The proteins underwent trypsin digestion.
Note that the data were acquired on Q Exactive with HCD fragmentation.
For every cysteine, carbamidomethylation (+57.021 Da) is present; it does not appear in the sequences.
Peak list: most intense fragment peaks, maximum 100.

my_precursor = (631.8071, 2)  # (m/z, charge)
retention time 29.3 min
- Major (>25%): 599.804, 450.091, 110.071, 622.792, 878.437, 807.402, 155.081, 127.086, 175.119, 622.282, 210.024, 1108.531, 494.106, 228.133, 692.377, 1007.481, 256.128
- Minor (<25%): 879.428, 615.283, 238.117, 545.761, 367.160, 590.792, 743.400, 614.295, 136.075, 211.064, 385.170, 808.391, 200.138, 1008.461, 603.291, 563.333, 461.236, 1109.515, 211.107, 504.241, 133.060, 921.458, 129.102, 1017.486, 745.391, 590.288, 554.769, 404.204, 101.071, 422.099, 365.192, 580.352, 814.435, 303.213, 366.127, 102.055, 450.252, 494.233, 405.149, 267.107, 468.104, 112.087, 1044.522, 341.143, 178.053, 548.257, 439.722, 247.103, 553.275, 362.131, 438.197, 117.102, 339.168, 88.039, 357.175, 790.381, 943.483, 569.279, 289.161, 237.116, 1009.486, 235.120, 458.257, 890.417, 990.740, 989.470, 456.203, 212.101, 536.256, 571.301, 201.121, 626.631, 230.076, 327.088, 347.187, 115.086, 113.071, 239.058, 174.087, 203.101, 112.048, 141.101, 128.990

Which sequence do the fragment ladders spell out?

From precursor m/z 631.8071 and charge 2+, the neutral mass comes to 1261.600 Da.

Take water plus a proton (19.018) as the start and read the y series from the C-terminus:
y1 175.119: +156.101 = R
y2 303.213: +128.094 = K
y3 450.252: +147.039 = M(+15.99)
y4 563.333: +113.081 = L/I
y5 692.377: +129.044 = E
y6 807.402: +115.025 = D
y7 878.437: +71.035 = A
y8 1007.481: +129.044 = E
y9 1108.531: +101.050 = T
How far from the last y ion to MH+? 154.08 = tentatively G + P, order unknown

Start at 1.007 (a proton) and follow the b series from the N-terminus:
b2 155.081: +154.074 = tentatively G + P, order unknown
b3 256.128: +101.047 = T
b4 385.170: +129.042 = E
b5 456.203: +71.033 = A

These singly charged ions give only part of the sequence: <154.074>TEADELM[+15.9949]KR. L stands for leucine or isoleucine, which have the same mass.

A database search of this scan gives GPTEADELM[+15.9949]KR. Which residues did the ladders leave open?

154.074: GP, 154.074 by calculation
Peptide mass: 1261.597 Da (calculated).

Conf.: 99%
Ion assignments: 88.039 = D immonium | 102.055 = E immonium | 112.087 = R-17 immonium | 127.086 = a2 | 155.081 = b2 | 175.119 = y1 | 228.133 = a3 | 238.117 = b3-18 | 256.128 = b3 | 303.213 = y2 | 357.175 = a4 | 367.160 = b4-18 | 385.170 = b4 | 404.204 = y6^2 | 438.197 = b5-18 | 439.722 = y7^2 | 450.252 = y3 | 456.203 = b5 | 504.241 = y8^2 | 545.761 = y9-18^2 | 554.769 = y9^2 | 563.333 = y4 | 599.804 = precursor-64^2 | 603.291 = y10^2 | 622.792 = precursor-18^2 | 692.377 = y5 | 743.400 = y6-64 | 790.381 = y6-17 | 807.402 = y6 | 814.435 = y7-64 | 878.437 = y7 | 943.483 = y8-64 | 989.470 = y8-18 | 1007.481 = y8 | 1108.531 = y9